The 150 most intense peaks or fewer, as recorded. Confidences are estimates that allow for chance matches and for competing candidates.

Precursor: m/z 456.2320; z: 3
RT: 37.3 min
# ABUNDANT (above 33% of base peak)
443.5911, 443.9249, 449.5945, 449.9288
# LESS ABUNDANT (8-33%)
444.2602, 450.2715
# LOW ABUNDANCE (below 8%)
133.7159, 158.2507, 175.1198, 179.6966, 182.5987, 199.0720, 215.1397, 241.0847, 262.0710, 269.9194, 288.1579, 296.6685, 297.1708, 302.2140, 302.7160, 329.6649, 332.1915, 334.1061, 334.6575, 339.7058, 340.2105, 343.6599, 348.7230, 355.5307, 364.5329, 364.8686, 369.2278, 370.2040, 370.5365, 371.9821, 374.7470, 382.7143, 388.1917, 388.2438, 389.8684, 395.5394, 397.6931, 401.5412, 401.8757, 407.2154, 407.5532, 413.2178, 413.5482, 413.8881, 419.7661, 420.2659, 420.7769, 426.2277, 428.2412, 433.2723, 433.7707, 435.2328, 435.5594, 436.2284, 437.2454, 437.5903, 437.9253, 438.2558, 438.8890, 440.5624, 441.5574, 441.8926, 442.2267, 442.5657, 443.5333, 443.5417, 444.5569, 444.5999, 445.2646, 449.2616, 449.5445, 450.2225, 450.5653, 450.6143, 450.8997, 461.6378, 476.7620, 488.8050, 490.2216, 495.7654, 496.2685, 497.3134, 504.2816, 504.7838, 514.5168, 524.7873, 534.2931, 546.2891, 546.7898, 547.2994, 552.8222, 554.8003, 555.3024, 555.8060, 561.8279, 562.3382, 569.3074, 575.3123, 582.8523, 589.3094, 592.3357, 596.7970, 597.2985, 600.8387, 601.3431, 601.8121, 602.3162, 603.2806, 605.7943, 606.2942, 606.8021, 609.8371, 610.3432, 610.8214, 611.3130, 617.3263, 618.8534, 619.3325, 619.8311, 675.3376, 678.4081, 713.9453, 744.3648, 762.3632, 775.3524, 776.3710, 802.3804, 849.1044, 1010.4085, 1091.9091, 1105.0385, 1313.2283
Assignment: (+42.01)-SETSRTAFGGRR
P(correct): 90%
Modifications: acetylation on the N-terminus
Calculated mass: 1365.6749 Da
Precursor error: -0.6 ppm
Share of listed intensity explained: 18%
Bonds covered: 8 of 11
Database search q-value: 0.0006
Taxon: Homo sapiens
Precursor neutral mass: 1365.674 Da
Residues whose order the peaks leave open: S4-R5, F8-G9, G10-R11
Explained peaks:
175.1198 y1
241.0847 b2-H2O
288.1579 y5-NH3²⁺
296.6685 y5²⁺
297.1708 y5²⁺ 13C
332.1915 y6²⁺
343.6599 b6-H2O²⁺
370.2040 y10³⁺
370.5365 y10³⁺ 13C
382.7143 y7²⁺
388.1917 b7²⁺
388.2438 y3
413.2178 y11³⁺
413.5482 y11³⁺ 13C
428.2412 y4-NH3
450.2225 prec-H2O³⁺
450.5653 prec-NH3³⁺
450.8997 prec-NH3³⁺ 13C
490.2216 b9²⁺
495.7654 y9-NH3²⁺
496.2685 y9-NH3²⁺ 13C
504.2816 y9²⁺
504.7838 y9²⁺ 13C
546.2891 y10-NH3²⁺
546.7898 y10-NH3²⁺ 13C
554.8003 y10²⁺
555.3024 y10²⁺ 13C
555.8060 y10²⁺ 13C2
575.3123 y5-NH3
592.3357 y5
596.7970 b11²⁺
597.2985 b11²⁺ 13C
603.2806 b5
610.8214 y11-NH3²⁺
619.3325 y11²⁺
619.8311 y11²⁺ 13C
775.3524 b7

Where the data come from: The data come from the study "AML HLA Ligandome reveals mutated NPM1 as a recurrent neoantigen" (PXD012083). The biological source of the sample is Homo sapiens. Sample conditions: material: peripheral blood mononuclear cells; clinical group: acute myeloid leukemia; extract: HLA-bound peptides (immunoprecipitation). Sample preparation did not include digestion with a protease. Precursors were fragmented using CID.